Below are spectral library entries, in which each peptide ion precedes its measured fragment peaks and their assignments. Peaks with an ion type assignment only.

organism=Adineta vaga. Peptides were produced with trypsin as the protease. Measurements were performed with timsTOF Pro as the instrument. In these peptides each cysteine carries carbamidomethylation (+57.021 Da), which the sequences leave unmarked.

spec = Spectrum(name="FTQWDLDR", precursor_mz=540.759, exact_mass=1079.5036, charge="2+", mz_values=np.array([221.1315,273.1168,290.1479,349.1874,359.1709,377.1833,403.2328,407.6966,518.2599,531.7544,678.2927,686.3260,704.3377,814.3859,815.3705,832.3946,916.4223,933.4429]), intensity_values=np.array([4,4,3,3,16,5,19,13,42,4,5,3,100,12,44,65,5,26]), annotation=["a2+","y2-NH3+","y2+","a3+","b3-H2O+","b3+","y3+","y6-H2O++","y4+","precursor-H2O++","b5+","y5-H2O+","y5+","y6-H2O+","y6-NH3+","y6+","y7-NH3+","y7+"])
Probability correct: 0.99

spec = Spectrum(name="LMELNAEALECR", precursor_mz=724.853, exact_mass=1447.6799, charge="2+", mz_values=np.array([374.1765,464.1934,487.2619,577.2802,584.2742,648.3149,655.3105,672.3351,777.3547,848.3939,962.4337,1058.4840,1075.5200,1187.5400,1204.5651]), intensity_values=np.array([44,31,10,30,11,74,11,12,61,100,84,8,41,13,28]), annotation=["b3+","y3+","b4+","y4+","b5-NH3+","y5+","b6-NH3+","b6+","y6+","y7+","y8+","y9-NH3+","y9+","y10-NH3+","y10+"])
Probability correct: 0.99